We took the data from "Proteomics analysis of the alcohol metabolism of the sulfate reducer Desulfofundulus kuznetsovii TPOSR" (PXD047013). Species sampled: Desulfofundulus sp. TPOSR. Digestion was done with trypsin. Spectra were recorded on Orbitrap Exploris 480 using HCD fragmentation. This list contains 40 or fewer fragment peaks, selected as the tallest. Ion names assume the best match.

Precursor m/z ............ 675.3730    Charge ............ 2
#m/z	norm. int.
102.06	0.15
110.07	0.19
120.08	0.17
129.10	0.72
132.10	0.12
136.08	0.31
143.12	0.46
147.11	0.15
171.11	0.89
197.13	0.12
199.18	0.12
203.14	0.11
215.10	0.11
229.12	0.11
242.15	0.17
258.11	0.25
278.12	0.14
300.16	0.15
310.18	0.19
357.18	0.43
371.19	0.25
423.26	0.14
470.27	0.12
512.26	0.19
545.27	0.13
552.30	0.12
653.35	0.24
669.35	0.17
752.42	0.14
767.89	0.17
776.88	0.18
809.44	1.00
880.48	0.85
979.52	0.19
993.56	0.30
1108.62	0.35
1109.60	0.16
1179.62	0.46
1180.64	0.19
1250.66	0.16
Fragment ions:
* 147.11 = y1 +K
* 310.18 = y2 +Y
* 423.26 = y3 +I
* 552.30 = y4 +E
* 653.35 = y5 +T
* 752.42 = y6 +V
* 809.44 = y7 +G
* 880.48 = y8 +A
* 993.56 = y9 +L
* 1179.62 = y11 +AD
* 1250.66 = y12 +A
* 171.11 = b2 +VA
* 242.15 = b3 +A
* 357.18 = b4 +D
* 470.27 = b5 +L
* 129.10 = y1-H2O
* 143.12 = a2
* 229.12 = int DL
* 258.11 = int AAD
* 371.19 = int AADL
* 102.06 = immonium E
* 136.08 = immonium Y
Best candidate: VAADLAGVTEIYK
Confidence: 0.99
Modified residues: none | Monoisotopic mass: 1348.7238 Da | Bonds covered: 12 of 12 | Protein: Histidinol dehydrogenase (hisD, A0A1M6IUS5) | Neutral mass: 1348.731 Da | Order not fixed by the main ion series: none